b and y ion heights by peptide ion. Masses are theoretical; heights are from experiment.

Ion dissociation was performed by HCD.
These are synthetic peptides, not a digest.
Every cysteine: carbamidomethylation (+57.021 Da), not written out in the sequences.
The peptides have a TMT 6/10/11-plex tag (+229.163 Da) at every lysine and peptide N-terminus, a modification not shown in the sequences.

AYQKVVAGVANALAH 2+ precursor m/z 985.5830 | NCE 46
1) peak_mz: 156.077 i: 100 id: y1
2) peak_mz: 227.114 i: 27 id: y2
3) peak_mz: 301.207 i: 26 id: b1
4) peak_mz: 340.198 i: 3 id: y3
5) peak_mz: 411.235 i: 2 id: y4
6) peak_mz: 464.271 i: 15 id: b2
7) peak_mz: 592.329 i: 19 id: b3
8) peak_mz: 609.884 i: 24 id: b7^2
9) peak_mz: 638.395 i: 54 id: b8^2
10) peak_mz: 687.929 i: 16 id: b9^2
11) peak_mz: 723.448 i: 8 id: b10^2
12) peak_mz: 780.469 i: 10 id: b11^2
13) peak_mz: 949.587 i: 20 id: b4
14) peak_mz: 1048.656 i: 13 id: b5
15) peak_mz: 1147.724 i: 7 id: b6
16) peak_mz: 1218.761 i: 4 id: b7
17) peak_mz: 1275.782 i: 4 id: b8
18) peak_mz: 1374.851 i: 2 id: b9

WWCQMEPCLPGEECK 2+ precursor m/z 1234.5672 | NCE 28
1) peak_mz: 376.276 i: 16 id: y1
2) peak_mz: 416.250 i: 32 id: b1
3) peak_mz: 536.306 i: 15 id: y2
4) peak_mz: 602.329 i: 22 id: b2
5) peak_mz: 659.820 i: 3 id: y9^2
6) peak_mz: 665.349 i: 14 id: y3
7) peak_mz: 762.359 i: 18 id: b3
8) peak_mz: 794.392 i: 3 id: y4
9) peak_mz: 851.413 i: 6 id: y5
10) peak_mz: 890.418 i: 21 id: b4
11) peak_mz: 948.466 i: 100 id: y6
12) peak_mz: 1021.459 i: 27 id: b5
13) peak_mz: 1061.550 i: 8 id: y7
14) peak_mz: 1150.501 i: 97 id: b6
15) peak_mz: 1318.633 i: 70 id: y9
16) peak_mz: 1407.585 i: 9 id: b8
17) peak_mz: 1447.676 i: 10 id: y10
18) peak_mz: 1520.669 i: 19 id: b9
19) peak_mz: 1578.716 i: 7 id: y11

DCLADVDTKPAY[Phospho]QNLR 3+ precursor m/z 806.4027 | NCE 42
1) peak_mz: 175.119 i: 69 id: y1
2) peak_mz: 288.203 i: 20 id: y2
3) peak_mz: 345.197 i: 68 id: b1
4) peak_mz: 402.246 i: 12 id: y3
5) peak_mz: 471.216 i: 3 id: y7^2
6) peak_mz: 505.228 i: 59 id: b2
7) peak_mz: 530.305 i: 8 id: y4
8) peak_mz: 618.312 i: 42 id: b3
9) peak_mz: 649.845 i: 8 id: y8^2
10) peak_mz: 689.349 i: 32 id: b4
11) peak_mz: 700.368 i: 21 id: y9^2
12) peak_mz: 738.892 i: 25 id: b9^2
13) peak_mz: 773.334 i: 6 id: y5
14) peak_mz: 804.376 i: 100 id: b5
15) peak_mz: 807.416 i: 15 id: y11^2
16) peak_mz: 822.937 i: 10 id: b11^2
17) peak_mz: 903.444 i: 13 id: b6
18) peak_mz: 941.424 i: 60 id: y7
19) peak_mz: 944.452 i: 5 id: b12^2
20) peak_mz: 1018.471 i: 39 id: b7
21) peak_mz: 1119.519 i: 6 id: b8

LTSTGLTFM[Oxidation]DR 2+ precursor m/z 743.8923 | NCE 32
1) peak_mz: 175.119 i: 100 id: y1
2) peak_mz: 290.146 i: 9 id: y2
3) peak_mz: 343.254 i: 89 id: b1
4) peak_mz: 444.302 i: 27 id: b2
5) peak_mz: 531.334 i: 15 id: b3
6) peak_mz: 632.382 i: 16 id: b4
7) peak_mz: 689.403 i: 32 id: b5
8) peak_mz: 802.487 i: 36 id: b6
9) peak_mz: 855.403 i: 7 id: y7
10) peak_mz: 903.535 i: 47 id: b7
11) peak_mz: 1043.483 i: 10 id: y9
12) peak_mz: 1050.603 i: 13 id: b8
13) peak_mz: 1197.639 i: 5 id: b9
14) peak_mz: 1312.666 i: 23 id: b10

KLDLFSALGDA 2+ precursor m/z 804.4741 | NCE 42
1) peak_mz: 205.082 i: 20 id: y2
2) peak_mz: 262.103 i: 4 id: y3
3) peak_mz: 538.349 i: 96 id: b5^2
4) peak_mz: 581.865 i: 100 id: b6^2
5) peak_mz: 587.428 i: 24 id: b1
6) peak_mz: 617.384 i: 20 id: b7^2
7) peak_mz: 700.512 i: 8 id: b2
8) peak_mz: 815.539 i: 44 id: b3
9) peak_mz: 928.623 i: 12 id: b4
10) peak_mz: 1075.692 i: 8 id: b5
11) peak_mz: 1162.724 i: 8 id: b6

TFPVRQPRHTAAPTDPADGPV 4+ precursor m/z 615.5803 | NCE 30
1) peak_mz: 215.139 i: 31 id: y2
2) peak_mz: 272.160 i: 10 id: y3
3) peak_mz: 387.187 i: 3 id: y4
4) peak_mz: 531.305 i: 2 id: b12^3
5) peak_mz: 555.277 i: 2 id: y6
6) peak_mz: 597.339 i: 4 id: b14^3
7) peak_mz: 635.681 i: 100 id: b15^3
8) peak_mz: 668.032 i: 9 id: b16^3
9) peak_mz: 691.711 i: 28 id: b17^3
10) peak_mz: 730.054 i: 36 id: b18^3
11) peak_mz: 749.061 i: 56 id: b19^3
12) peak_mz: 796.455 i: 1 id: b12^2
13) peak_mz: 953.018 i: 5 id: b15^2